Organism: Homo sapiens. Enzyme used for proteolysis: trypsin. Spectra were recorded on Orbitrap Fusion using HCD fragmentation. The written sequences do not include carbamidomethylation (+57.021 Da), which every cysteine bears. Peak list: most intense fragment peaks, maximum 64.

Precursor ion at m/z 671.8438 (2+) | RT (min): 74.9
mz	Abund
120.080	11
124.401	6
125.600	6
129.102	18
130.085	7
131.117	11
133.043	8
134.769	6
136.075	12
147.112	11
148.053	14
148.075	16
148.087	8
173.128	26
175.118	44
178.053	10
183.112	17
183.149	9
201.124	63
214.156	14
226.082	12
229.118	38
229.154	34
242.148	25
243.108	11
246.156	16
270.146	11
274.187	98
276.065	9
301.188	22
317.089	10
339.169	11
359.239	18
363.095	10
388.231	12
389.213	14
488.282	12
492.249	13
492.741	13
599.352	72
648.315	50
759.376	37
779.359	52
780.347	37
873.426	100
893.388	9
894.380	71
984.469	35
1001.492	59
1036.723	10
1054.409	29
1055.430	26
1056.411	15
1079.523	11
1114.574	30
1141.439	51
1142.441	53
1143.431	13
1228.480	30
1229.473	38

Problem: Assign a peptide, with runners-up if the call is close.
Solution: EVIQNCPIDVR
Probability: 0.99
Alternatives: nothing close

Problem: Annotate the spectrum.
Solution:
y7 873.426
y2 274.187
y5 599.352
a2 201.124
y8 1001.492
y1 175.118
b2 229.118
y6 759.376
y8-NH3 984.469
y9 1114.574
IQ internal 242.148
IQ-CO internal 214.156
y3 389.213
y8-H2O 2+ 492.249
y8-NH3 2+ 492.741
QN internal 243.108
C(cam) immonium 133.043

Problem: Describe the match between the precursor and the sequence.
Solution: Theoretical m/z = 671.8428, thus error = +1.5 ppm.